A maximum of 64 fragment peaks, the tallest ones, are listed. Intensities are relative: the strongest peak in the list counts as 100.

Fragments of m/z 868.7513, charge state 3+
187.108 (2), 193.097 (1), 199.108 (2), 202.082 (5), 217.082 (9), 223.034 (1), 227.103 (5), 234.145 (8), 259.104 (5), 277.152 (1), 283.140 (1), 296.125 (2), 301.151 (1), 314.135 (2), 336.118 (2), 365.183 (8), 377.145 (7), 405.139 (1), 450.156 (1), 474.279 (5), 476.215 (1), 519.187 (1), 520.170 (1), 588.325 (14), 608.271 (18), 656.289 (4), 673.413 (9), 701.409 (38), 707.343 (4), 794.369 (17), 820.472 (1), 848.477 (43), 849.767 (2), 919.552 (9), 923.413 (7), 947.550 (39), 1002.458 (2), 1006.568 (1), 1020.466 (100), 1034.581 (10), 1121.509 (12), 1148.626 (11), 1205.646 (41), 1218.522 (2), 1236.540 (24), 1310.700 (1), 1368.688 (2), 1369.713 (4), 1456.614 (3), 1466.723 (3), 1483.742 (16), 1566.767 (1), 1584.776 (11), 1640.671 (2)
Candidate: RGIFNIFVSNGYDTPESVNEMSK
Certainty: almost certain, 99%
Also possible: none found
PTMs: none
Chemical formula: C114H174N30O38S
Calculated mass: 2603.2326 Da
Mass error: -0.2 ppm
Share of listed intensity explained: 95%
Cleavages seen: 17 of 22
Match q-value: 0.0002
Source protein: Radical SAM domain protein (NVIE_027250, A0A060HU99)
Protein positions: 152-174
Precursor neutral mass: 2603.232 Da
Assignments: 234.145 = y2 | 365.183 = y3 | 608.271 = y5 | 707.343 = y6 | 794.369 = y7 | 923.413 = y8 | 1020.466 = y9 | 1121.509 = y10 | 1236.540 = y11 | 1456.614 = y13 | 474.279 = b4 | 588.325 = b5 | 701.409 = b6 | 848.477 = b7 | 947.550 = b8 | 1034.581 = b9 | 1148.626 = b10 | 1205.646 = b11 | 1368.688 = b12 | 1483.742 = b13 | 1584.776 = b14 | 476.215 = y4-H2O | 296.125 = y5-NH3++ | 1002.458 = y9-H2O | 1218.522 = y11-H2O | 1640.671 = y15-NH3 | 1466.723 = b13-NH3 | 1566.767 = b14-H2O | 673.413 = a6 | 919.552 = a8 | 187.108 = int. VS | 199.108 = int. TP | 202.082 = int. SN | 217.082 = int. DT | 227.103 = int. PE | 259.104 = int. SNG | 283.140 = int. VSN-H2O | 301.151 = int. VSN | 314.135 = int. DTP | 336.118 = int. GYD | 656.289 = int. PESVNE

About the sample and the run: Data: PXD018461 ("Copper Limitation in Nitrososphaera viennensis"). The sample analysed here came from Nitrososphaera viennensis EN76. Sample conditions: strain: EN76; material: cells; treatment: copper limitation (TETA chelator); time: 13 days; extract: TRIzol protein extract. Proteins were cut into peptides with trypsin. The experiment used Q Exactive Plus as its mass spectrometer. Charge deconvolution was applied to those fragments whose charge was readable.